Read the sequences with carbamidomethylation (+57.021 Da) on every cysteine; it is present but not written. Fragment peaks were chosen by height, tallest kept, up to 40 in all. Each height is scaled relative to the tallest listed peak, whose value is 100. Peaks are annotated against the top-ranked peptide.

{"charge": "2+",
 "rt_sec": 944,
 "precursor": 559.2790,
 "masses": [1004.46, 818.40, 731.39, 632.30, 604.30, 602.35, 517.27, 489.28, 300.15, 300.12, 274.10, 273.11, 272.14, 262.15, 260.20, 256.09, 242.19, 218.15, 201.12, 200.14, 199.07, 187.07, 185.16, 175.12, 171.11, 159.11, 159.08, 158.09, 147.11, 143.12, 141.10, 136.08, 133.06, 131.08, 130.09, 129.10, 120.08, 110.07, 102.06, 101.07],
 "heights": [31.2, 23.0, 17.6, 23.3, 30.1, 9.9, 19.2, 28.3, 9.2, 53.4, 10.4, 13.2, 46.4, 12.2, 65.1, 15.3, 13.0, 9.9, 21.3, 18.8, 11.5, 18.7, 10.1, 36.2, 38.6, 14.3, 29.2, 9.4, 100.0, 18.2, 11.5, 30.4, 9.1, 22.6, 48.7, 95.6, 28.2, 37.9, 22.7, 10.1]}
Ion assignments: 175.12 is y1; 262.15 is y2; 489.28 is y4; 604.30 is y5; 818.40 is y7; 1004.46 is y9; 171.11 is b2; 300.15 is b3; 158.09 is y1-NH3; 143.12 is a2; 102.06 is imm. E
First choice: LGES[+27.9949]VDLNSR
Reliability: 75%
Lower-ranked matches: LGESVDLNS[+27.9949]R (confidence 10%)
Localization is not certain.
Taxon: Mus musculus

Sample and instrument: The sample was sourced from Mus musculus. The digestion used trypsin. Tandem mass spectra were obtained on Q Exactive HF by means of HCD fragmentation.